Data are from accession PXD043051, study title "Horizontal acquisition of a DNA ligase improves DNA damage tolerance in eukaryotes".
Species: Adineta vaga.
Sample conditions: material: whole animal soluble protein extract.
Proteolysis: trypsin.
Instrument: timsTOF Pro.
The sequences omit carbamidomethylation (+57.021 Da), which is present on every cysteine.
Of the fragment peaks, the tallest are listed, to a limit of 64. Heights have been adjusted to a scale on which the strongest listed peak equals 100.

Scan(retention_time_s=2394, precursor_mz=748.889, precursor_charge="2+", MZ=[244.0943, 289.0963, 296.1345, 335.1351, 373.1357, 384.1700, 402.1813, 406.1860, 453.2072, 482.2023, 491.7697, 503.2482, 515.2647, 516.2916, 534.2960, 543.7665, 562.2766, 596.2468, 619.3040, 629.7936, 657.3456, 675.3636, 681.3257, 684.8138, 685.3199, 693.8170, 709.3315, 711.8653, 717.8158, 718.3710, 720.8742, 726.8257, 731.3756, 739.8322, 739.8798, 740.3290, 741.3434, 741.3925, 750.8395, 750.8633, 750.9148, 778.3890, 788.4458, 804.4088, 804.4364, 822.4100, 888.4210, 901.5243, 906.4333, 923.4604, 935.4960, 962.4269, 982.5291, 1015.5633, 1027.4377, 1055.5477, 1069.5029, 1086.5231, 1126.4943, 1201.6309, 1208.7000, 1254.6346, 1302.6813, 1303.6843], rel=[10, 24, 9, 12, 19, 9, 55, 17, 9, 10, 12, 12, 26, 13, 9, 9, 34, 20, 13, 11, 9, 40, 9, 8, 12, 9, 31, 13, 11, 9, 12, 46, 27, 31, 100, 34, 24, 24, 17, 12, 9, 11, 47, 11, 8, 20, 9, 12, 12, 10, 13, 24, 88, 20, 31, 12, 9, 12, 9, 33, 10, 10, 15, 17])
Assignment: GHTGENLLLGVACR
Reliability: 50%
Competing matches: GHTGENLILGVACR (confidence 50%)
Measured neutral mass: 1495.763 Da
Assignments (first sequence): b3 at 296.1345, y3 at 406.1860, b5 at 482.2023, y5 at 562.2766, b6 at 596.2468, y6 at 675.3636, b7 at 709.3315, y13-NH3 2+ at 711.8653, p-H2O 2+ at 739.8798, y7 at 788.4458, b8-H2O at 804.4088, b8 at 822.4100, y8 at 901.5243, b9 at 935.4960, y9 at 1015.5633, y11 at 1201.6309, y12 at 1302.6813, y12 M+1 at 1303.6843